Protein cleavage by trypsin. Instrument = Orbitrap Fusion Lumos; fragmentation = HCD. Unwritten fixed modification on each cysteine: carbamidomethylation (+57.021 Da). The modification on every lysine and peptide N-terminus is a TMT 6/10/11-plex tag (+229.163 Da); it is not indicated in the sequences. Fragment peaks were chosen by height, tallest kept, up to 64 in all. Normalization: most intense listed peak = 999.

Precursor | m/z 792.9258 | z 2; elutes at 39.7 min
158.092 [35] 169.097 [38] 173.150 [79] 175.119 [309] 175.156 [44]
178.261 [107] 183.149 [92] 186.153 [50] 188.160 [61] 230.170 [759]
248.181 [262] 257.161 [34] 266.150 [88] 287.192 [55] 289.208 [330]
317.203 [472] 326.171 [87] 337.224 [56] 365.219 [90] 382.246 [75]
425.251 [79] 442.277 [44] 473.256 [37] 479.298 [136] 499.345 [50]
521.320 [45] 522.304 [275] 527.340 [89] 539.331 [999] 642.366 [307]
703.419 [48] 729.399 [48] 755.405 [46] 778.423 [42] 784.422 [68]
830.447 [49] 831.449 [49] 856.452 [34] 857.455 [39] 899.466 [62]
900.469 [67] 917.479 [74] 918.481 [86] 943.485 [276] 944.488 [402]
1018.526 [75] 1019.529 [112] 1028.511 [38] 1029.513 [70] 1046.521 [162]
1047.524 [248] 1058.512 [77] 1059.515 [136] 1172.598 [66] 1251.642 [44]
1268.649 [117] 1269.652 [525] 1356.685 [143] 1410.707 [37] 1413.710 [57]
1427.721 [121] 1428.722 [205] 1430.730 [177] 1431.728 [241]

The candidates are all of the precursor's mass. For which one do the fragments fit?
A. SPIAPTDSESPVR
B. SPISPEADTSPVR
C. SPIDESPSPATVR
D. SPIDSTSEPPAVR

D fits best. Counting the matched b and y ions gives 6 for A, 6 for B, 8 for C and 15 for D.

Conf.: secure
Marked peaks: y1-NH3 (158.092), internal-PA (169.097), y1 (175.119), intact tag (230.170), y2-NH3 (257.161), internal-PPA (266.150), a1 (289.208), b1 (317.203), internal-PID (326.171), internal-PPAV (365.219), y4-NH3 (425.251), y4 (442.277), a3 (499.345), y5-NH3 (522.304), b3 (527.340), y5 (539.331), b4 (642.366), b5 (729.399), y7 (755.405), b6 (830.447), b6 13C (831.449), y8 (856.452), b7-H2O (899.466), b7-H2O 13C (900.469), b7 (917.479), b7 13C (918.481), y9 (943.485), a8 (1018.526), b8-H2O (1028.511), b8 (1046.521), y10 (1058.512), y12 (1268.649)